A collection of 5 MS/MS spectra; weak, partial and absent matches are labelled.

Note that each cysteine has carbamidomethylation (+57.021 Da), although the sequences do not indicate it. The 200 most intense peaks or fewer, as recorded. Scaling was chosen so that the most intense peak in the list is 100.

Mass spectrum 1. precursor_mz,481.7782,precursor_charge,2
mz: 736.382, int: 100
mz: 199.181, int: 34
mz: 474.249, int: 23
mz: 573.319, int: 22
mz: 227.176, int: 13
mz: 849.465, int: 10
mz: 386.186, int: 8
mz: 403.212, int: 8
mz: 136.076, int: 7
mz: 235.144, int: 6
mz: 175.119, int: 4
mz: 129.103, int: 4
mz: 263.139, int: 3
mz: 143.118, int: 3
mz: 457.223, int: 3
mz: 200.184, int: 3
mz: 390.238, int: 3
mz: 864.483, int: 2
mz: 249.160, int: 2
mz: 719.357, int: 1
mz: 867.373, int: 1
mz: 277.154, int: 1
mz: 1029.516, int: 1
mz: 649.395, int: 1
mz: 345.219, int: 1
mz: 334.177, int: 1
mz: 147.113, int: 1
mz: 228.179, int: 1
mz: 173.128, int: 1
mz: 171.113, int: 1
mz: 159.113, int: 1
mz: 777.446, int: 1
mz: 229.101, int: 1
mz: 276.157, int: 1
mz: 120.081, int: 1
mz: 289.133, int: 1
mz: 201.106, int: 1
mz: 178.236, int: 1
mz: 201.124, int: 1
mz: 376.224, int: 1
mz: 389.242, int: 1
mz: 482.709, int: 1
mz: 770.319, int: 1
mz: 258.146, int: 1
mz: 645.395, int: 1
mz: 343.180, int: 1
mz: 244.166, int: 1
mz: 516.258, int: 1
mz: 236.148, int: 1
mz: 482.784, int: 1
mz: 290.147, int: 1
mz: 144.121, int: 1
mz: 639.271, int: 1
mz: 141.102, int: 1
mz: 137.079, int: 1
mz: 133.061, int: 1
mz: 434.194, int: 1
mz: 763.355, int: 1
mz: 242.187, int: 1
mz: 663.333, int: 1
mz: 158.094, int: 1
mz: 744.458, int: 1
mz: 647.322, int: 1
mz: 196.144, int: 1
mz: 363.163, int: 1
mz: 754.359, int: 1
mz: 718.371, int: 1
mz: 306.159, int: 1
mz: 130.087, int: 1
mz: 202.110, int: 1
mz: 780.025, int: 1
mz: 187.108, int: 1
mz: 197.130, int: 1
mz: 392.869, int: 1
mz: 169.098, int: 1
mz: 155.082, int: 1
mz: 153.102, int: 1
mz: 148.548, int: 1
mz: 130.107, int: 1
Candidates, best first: {"IIYVAPMR": 0.98}
Mass error: -0.1 ppm; Protein match: U5 small nuclear ribonucleoprotein 200 kDa helicase (LOC113505650, A0A7E5WTU0); Location: 541-548
Assigned peaks: 136.076: Imm-Y; 137.079: Imm-Y M+1; 141.102: internal-AP-CO; 143.118: internal-VA-CO; 144.121: internal-VA-CO M+1; 158.094: y1-NH3; 169.098: internal-AP; 171.113: internal-VA; 175.119: y1; 199.181: a2; 200.184: a2 M+1; 201.106: internal-PM-CO; 227.176: b2; 228.179: b2 M+1; 229.101: internal-PM; 235.144: internal-YV-CO; 236.148: internal-YV-CO M+1; 249.160: internal-IY-CO; 263.139: internal-YV; 277.154: internal-IY; 289.133: y2-NH3; 306.159: y2; 334.177: internal-YVA; 376.224: internal-IYV; 386.186: y3-NH3; 390.238: b3; 403.212: y3; 457.223: y4-NH3; 474.249: y4; 573.319: y5; 719.357: y6-NH3; 736.382: y6; 849.465: y7

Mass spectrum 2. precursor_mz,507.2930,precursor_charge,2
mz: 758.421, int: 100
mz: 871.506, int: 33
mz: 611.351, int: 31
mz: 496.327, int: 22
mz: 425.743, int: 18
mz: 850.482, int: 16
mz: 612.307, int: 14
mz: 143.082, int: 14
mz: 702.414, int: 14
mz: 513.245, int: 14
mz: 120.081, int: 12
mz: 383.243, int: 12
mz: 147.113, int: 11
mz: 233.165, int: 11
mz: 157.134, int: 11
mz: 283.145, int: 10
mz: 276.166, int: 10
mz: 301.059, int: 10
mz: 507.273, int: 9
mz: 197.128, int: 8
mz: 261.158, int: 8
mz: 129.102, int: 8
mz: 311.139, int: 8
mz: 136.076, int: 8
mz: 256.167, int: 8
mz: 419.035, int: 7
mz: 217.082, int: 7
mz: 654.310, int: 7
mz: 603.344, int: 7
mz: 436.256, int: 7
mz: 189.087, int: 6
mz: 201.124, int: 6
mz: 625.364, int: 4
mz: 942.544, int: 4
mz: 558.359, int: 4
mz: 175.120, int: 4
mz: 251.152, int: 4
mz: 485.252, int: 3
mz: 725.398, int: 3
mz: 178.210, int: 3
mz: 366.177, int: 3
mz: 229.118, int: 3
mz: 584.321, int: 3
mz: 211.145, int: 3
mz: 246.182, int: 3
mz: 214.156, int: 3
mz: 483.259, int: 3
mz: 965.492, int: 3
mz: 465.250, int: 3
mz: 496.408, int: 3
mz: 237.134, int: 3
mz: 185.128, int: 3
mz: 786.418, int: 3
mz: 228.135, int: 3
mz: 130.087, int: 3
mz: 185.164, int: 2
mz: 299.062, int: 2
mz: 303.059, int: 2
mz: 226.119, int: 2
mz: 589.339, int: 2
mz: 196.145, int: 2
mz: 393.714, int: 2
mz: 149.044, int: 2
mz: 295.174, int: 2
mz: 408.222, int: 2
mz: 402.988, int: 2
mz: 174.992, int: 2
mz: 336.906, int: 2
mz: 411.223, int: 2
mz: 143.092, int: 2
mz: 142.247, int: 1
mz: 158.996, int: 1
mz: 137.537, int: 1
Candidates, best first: {"AAIFDLHVK": 0.99}
Mass error: +0.9 ppm
Assigned peaks: 120.081: Imm-F; 129.102: y1-H2O; 130.087: y1-NH3; 143.082: b2; 147.113: y1; 157.134: internal-AI-CO; 185.128: internal-AI; 201.124: internal-DL-CO; 229.118: internal-DL; 233.165: internal-IF-CO; 237.134: internal-HV; 246.182: y2; 251.152: internal-LH; 256.167: b3; 261.158: internal-IF; 366.177: internal-DLH; 383.243: y3; 436.256: y7++; 465.250: internal-DLHV; 496.327: y4; 513.245: internal-FDLH; 611.351: y5; 758.421: y6; 871.506: y7; 942.544: y8

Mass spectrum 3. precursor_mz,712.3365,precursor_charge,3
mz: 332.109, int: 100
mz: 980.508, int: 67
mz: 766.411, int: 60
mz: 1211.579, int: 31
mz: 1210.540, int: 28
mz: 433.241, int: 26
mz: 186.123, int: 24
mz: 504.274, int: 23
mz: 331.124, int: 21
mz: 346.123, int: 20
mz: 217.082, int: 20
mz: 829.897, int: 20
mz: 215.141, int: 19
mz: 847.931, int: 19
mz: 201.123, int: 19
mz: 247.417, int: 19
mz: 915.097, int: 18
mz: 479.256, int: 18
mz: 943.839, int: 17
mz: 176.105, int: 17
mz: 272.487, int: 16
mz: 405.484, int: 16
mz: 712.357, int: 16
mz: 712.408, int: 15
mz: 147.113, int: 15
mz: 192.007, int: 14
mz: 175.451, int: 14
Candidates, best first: unknown

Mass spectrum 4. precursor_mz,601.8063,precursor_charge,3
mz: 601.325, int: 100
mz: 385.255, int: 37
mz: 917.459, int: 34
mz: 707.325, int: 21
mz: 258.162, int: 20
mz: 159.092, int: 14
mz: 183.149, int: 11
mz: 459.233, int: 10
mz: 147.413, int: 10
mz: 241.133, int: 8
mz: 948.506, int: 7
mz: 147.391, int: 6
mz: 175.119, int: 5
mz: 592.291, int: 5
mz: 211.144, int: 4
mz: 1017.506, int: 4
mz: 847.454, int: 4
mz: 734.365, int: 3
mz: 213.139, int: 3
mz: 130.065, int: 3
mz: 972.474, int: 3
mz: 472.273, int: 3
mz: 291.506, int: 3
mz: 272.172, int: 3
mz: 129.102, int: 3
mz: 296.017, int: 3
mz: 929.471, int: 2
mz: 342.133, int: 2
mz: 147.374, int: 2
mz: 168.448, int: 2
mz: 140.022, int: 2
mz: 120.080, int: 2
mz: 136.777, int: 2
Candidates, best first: unassigned

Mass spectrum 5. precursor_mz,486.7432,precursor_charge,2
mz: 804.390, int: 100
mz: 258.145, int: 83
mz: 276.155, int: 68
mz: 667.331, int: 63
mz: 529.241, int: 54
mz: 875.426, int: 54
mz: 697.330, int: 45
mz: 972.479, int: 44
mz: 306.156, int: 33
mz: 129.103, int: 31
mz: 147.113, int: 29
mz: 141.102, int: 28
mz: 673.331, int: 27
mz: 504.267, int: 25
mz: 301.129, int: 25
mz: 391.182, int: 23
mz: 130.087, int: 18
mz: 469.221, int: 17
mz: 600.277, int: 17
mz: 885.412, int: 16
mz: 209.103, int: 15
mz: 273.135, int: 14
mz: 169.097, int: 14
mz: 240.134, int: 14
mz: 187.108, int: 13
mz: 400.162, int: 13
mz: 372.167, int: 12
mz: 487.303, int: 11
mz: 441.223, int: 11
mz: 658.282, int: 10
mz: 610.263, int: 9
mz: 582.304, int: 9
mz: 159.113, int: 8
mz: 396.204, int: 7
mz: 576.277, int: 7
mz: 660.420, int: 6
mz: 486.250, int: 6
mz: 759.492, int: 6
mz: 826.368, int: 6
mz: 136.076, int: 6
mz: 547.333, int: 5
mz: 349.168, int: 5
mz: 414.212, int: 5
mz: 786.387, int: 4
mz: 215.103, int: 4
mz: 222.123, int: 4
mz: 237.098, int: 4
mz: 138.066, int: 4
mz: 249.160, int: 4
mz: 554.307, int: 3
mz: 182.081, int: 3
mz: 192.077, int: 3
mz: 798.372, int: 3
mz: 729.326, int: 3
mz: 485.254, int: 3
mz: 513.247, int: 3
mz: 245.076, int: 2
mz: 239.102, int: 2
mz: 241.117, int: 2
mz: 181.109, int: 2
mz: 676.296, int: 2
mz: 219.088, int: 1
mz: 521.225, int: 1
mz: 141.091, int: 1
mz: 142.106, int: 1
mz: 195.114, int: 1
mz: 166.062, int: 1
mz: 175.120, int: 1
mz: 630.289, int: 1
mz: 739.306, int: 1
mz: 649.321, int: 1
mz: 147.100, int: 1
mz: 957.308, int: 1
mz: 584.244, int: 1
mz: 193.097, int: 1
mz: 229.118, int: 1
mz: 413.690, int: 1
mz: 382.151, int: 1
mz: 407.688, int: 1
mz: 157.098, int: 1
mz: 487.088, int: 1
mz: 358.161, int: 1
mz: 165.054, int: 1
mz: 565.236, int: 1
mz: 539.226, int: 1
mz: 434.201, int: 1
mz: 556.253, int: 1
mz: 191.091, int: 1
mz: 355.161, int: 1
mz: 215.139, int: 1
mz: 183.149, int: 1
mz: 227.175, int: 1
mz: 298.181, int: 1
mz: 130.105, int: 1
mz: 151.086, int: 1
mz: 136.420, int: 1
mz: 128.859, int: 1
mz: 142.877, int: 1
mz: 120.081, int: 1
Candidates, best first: unknown

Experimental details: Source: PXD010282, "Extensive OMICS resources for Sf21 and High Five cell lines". Organisms in this study: Spodoptera frugiperda and Trichoplusia ni. The proteins had been digested by trypsin. The peak lists were processed by MaxQuant, which moves fragments of known charge to their 1+ m/z.